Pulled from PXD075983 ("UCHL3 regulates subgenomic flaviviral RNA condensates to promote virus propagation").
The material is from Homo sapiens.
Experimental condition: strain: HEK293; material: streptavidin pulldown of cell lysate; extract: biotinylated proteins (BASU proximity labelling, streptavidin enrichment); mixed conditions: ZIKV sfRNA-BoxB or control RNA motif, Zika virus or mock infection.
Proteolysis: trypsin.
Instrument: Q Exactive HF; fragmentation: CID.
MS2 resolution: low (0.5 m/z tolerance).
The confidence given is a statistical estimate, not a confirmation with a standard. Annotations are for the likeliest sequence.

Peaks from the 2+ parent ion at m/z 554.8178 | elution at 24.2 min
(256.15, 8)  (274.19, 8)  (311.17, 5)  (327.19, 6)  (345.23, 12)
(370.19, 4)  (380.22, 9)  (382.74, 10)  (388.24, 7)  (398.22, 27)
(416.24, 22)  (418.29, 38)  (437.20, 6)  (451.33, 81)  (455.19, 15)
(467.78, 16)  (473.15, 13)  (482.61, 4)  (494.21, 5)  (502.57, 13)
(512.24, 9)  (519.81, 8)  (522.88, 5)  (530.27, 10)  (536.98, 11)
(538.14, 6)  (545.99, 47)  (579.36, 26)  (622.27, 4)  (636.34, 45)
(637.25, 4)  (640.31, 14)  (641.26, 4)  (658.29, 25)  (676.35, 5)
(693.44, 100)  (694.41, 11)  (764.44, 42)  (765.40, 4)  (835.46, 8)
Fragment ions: 256.15 is b3-H2O; 274.19 is b3; 327.19 is b4-H2O; 345.23 is b4; 382.74 is y5^2+; 388.24 is a5; 398.22 is b5-H2O; 416.24 is b5; 418.29 is y6^2+; 451.33 is y1; 455.19 is b6-H2O; 467.78 is y7^2+; 473.15 is b6; 512.24 is b7-H2O; 530.27 is b7; 545.99 is parent-H2O^2+; 579.36 is y2; 636.34 is y3; 637.25 is y3 iso1; 640.31 is b8-H2O; 658.29 is b8; 676.35 is y4-NH3; 693.44 is y4; 694.41 is y4 iso1; 764.44 is y5; 765.40 is y5 iso1; 835.46 is y6
Best match: SSVAAGGQK[TMTpro], probability 99%
Modifications: a TMTpro tag on K9
Precursor mass error: +0.2 ppm
Share of listed intensity explained: 88%
Bond coverage: 7 of 8
From protein: Cytosolic carboxypeptidase 1 (AGTPBP1, Q9UPW5)
Organism: Homo sapiens
Measured neutral mass: 1107.621 Da